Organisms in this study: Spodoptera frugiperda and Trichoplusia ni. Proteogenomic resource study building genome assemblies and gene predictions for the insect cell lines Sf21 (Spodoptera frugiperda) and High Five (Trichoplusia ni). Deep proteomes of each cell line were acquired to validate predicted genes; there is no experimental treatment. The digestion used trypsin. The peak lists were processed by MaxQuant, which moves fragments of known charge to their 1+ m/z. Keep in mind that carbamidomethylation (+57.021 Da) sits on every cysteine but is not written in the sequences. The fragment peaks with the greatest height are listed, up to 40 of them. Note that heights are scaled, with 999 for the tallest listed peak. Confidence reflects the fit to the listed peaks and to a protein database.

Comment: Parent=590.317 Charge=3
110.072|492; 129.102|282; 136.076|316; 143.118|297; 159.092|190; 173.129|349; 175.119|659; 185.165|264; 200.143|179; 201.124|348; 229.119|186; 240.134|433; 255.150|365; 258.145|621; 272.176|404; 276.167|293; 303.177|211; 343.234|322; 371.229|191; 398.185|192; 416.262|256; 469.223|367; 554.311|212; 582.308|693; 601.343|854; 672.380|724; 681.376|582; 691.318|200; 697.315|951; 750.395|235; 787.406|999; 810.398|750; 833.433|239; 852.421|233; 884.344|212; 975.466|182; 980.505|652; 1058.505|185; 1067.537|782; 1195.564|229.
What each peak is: [(175.119, "y1"), (303.177, "y2"), (416.262, "y3"), (601.343, "y5"), (672.380, "y6"), (787.406, "y7"), (398.185, "b3"), (469.223, "b4"), (582.308, "b5"), (681.376, "b6"), (750.395, "b7-H2O"), (554.311, "a5"), (371.229, "int. AIVS"), (110.072, "imm. H")]
Match: M[+15.9949]LHAIVSTLDAGQLQR
Chance of being right: 0.99
PTMs: oxidation on M1
Elemental formula: C75H129N23O24S
Theoretical neutral mass: 1767.9302 Da
Intensity explained: 41%
Cleavages seen: 10 of 15
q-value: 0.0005
Observed mass: 1767.929 Da
Stretches of unproven order: M1-H3, S7-L9, G12-Q13